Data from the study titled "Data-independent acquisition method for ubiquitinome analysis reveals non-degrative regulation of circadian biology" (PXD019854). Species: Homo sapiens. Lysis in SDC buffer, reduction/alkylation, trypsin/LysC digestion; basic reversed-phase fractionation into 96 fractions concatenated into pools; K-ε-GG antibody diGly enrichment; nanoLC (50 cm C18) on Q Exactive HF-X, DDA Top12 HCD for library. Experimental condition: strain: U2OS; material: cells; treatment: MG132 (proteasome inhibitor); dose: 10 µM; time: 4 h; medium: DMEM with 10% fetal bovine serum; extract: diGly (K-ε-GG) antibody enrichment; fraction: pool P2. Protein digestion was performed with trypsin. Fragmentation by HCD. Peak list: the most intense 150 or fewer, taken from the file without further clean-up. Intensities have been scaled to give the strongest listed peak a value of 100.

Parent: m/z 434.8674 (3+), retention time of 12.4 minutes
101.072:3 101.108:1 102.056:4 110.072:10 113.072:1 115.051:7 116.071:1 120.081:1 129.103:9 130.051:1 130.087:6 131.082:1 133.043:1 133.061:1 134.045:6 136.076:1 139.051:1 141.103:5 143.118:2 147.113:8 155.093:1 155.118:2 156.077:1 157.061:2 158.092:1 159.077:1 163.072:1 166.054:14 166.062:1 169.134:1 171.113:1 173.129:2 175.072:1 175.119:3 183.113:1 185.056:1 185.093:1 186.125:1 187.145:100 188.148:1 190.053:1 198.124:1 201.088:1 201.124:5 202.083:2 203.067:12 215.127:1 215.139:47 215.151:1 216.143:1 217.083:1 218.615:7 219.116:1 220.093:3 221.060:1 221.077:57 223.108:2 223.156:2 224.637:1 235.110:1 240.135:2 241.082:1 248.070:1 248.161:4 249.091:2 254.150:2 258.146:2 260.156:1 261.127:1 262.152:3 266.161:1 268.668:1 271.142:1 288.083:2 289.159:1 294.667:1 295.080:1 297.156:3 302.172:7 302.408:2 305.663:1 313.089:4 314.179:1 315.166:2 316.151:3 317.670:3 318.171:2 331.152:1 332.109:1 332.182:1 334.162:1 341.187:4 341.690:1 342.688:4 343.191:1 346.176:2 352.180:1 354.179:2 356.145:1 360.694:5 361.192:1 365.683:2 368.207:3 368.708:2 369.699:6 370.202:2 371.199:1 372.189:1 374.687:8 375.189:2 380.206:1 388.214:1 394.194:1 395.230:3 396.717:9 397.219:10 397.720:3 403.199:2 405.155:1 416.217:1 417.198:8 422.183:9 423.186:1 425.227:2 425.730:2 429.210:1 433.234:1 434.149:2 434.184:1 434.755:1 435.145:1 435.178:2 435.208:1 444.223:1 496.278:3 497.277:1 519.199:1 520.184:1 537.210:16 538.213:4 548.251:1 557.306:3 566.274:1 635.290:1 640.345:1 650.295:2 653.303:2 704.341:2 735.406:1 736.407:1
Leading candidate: HK[+114.0429]ADSLDC[+57.0215]SR
Posterior probability: 90%
Modified residues: a diglycine remnant of ubiquitin on K2 and carbamidomethylation on C8
Molecular formula: C50H83N19O20S
Monoisotopic mass: 1301.5782 Da
Intensity explained: 10%
Bond coverage: 7 of 9
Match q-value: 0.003
From protein: Ribosome biogenesis protein BMS1 homolog (BMS1, Q14692)
Protein's organism: Homo sapiens
Order not fixed by the main ion series: H1-K2, A3-D4
Annotated peaks:
175.119: y1
262.152: y2
422.183: y3
537.210: y4
650.295: y5
380.206: b2
566.274: b4
653.303: b5
158.092: y1-17
405.155: y3-17
519.199: y4-18
520.184: y4-17
433.234: b3-18
635.290: b5-18
110.072: imm(H)
133.043: imm(C(cam))
423.186: y3 iso1
538.213: y4 iso1